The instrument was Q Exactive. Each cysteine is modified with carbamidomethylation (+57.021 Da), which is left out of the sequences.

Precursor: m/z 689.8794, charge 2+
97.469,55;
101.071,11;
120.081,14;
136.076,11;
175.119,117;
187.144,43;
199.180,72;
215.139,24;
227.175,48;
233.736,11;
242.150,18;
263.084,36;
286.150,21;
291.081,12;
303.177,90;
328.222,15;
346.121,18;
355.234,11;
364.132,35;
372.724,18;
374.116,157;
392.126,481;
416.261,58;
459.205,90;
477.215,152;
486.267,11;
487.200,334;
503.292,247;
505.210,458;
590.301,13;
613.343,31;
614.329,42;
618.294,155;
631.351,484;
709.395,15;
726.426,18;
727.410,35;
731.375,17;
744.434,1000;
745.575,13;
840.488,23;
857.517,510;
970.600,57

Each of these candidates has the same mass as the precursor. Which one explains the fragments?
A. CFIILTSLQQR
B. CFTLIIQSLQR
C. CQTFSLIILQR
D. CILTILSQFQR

B
Matched b and y ions stand at 3 for A, 9 for B, 3 for C and 2 for D.

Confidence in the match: confident, 99%
Peak identities: immonium Q (101.07); immonium F (120.08); y(1) (175.12); TL-CO internal (187.14); LI-CO internal (199.18); TL internal (215.14); LI internal (227.18); IQ internal (242.15); y(2)-NH3 (286.15); y(2) (303.18); TLI internal (328.22); IIQ internal (355.23); y(6)++ (372.72); y(3) (416.26); y(4)-NH3 (486.27); y(4) (503.29); y(5)-H2O (613.34); y(5)-NH3 (614.33); y(5) (631.35); y(6)-H2O (726.43); y(6)-NH3 (727.41); y(6) (744.43); y(7)-NH3 (840.49); y(7) (857.52); y(8) (970.60)